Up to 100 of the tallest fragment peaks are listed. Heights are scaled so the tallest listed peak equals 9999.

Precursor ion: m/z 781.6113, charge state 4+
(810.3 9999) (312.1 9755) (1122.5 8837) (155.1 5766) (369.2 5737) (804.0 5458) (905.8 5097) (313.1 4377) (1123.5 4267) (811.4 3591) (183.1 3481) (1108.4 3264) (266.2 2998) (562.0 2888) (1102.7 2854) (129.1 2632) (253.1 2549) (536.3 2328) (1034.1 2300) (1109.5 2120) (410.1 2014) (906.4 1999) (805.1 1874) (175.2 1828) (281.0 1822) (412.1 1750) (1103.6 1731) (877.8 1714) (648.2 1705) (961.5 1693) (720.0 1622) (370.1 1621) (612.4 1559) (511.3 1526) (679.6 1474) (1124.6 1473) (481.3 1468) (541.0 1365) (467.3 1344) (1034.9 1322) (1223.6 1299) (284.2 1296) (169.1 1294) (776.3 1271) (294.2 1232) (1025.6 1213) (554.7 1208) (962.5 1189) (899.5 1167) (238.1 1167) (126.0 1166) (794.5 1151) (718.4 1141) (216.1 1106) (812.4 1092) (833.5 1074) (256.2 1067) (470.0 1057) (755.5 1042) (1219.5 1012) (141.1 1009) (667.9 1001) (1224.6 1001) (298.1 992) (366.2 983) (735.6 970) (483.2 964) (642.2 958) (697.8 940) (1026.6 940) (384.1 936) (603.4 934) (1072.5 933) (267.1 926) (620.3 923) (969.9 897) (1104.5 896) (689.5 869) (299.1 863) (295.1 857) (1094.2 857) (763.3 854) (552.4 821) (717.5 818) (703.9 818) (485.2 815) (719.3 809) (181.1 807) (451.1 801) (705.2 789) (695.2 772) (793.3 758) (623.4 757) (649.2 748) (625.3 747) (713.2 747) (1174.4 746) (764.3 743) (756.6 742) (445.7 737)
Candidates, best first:
* S[Phospho]LEPAENVHGAGGAFPASQTPSKPASADGHR | 99%
Modifications: phosphorylation on S1; Calculated monoisotopic mass: 3122.4207 Da; Error: -1.5 ppm; Backbone bonds with an ion: 16 of 30; Source protein: Proto-oncogene tyrosine-protein kinase Src (Src, Q9WUD9); Taxon: Rattus norvegicus
Explained peaks: 175.2 y1 | 183.1 b2-H3PO4 | 253.1 a2 | 281.0 b2 | 294.2 y2-H2O | 312.1 y2 | 369.2 y3 | 370.1 y3 isotope | 410.1 b3 | 612.4 y12(2+) | 625.3 y6-NH3 | 642.2 y6 | 695.2 y7-H2O | 713.2 y7 | 755.5 y15(2+) | 794.5 b17-H3PO4(2+) | 804.0 y16(2+) | 810.3 y8 | 811.4 y8 isotope | 877.8 b18-H2O(2+) or y17(2+) | 905.8 y28(3+) or b29-H3PO4(3+) | 969.9 y20(2+) | 1025.6 y10 | 1026.6 y10 isotope | 1034.1 y22(2+) | 1102.7 y23(2+) | 1108.4 b23-H3PO4(2+) | 1122.5 y11 | 1123.5 y11 isotope | 1223.6 y12 | 1224.6 y12 isotope

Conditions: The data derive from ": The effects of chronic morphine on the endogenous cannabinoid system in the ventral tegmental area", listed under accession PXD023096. Taxon: Rattus norvegicus. The sample: strain: Sprague Dawley; material: ventral tegmental area tissue; extract: RIPA lysate, SDS-PAGE in-gel trypsin digest. Acquisition was done on Orbitrap Fusion Lumos. The fragment scans are low resolution (about ±0.5 m/z).